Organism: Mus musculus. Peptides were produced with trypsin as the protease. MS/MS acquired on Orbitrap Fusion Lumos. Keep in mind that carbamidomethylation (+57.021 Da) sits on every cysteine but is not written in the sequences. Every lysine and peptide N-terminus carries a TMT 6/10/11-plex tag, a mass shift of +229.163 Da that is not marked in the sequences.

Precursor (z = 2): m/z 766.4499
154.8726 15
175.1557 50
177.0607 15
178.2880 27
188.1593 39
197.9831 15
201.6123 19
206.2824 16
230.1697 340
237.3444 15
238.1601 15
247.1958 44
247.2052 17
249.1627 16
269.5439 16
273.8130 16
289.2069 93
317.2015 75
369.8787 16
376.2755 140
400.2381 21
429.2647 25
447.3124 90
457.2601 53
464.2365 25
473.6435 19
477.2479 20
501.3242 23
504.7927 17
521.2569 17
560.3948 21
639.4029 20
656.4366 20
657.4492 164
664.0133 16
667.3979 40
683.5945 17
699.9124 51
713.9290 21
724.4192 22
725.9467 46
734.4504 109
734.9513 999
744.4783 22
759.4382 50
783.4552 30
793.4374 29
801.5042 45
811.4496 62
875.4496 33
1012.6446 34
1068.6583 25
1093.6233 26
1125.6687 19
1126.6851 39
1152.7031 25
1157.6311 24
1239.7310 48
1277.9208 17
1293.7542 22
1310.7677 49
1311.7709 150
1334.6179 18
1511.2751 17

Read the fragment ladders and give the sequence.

Converting the precursor at m/z 766.4499 (2+) to neutral mass gives 1530.885 Da.

y ladder, read from the C-terminal end, beginning with water plus a proton (19.018):
y1 376.2755: +357.2577 = K(+229.16)
y2 447.3124: +71.0369 = A
y3 560.3948: +113.0824 = L/I
y4 657.4492: +97.0544 = P
y5 744.4783: +87.0291 = S
y6 801.5042: +57.0259 = G
y(n) 1068.6583: +267.1541 = a gap (residues unknown)
Intact peptide (MH+) less the final y ion: 463.23 = possibly M(+15.99) + S, after taking off the terminal +229.16

b-ion series, N-terminus onward, starting at 1.007 (a proton):
b1 317.2015: +316.1942 = S with the terminal +229.16
b2 464.2365: +147.0350 = M(+15.99)
b3 521.2569: +57.0204 = G
b(n) 875.4496: +354.1927 = a gap (residues unknown)

Across the two ladders, b 521.2569 to the complement of y 801.5042: 210.14 = possibly L/I + P

Reading, N- to C-terminus: SM[Oxidation]G<210.14>GSPLAK (unresolved stretches are given as masses). Read L as L or I.

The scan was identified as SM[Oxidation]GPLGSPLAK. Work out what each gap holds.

210.14 = PL (calculated 210.137)
Whole peptide: calculated 1530.885 Da, measured 1530.885.

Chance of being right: 0.99
Annotated peaks: 376.2755 = y1 +K | 447.3124 = y2 +A | 560.3948 = y3 +L | 657.4492 = y4 +P | 744.4783 = y5 +S | 801.5042 = y6 +G | 1068.6583 = y9 +GPL | 317.2015 = b1 +S | 464.2365 = b2 +M[Oxidation] | 521.2569 = b3 +G | 875.4496 = b7 | 400.2381 = b2-CH4SO | 457.2601 = b3-CH4SO | 667.3979 = b5-CH4SO | 724.4192 = b6-CH4SO | 811.4496 = b7-CH4SO | 289.2069 = a1 | 734.4504 = prec-CH4SO²⁺ | 230.1697 = whole tag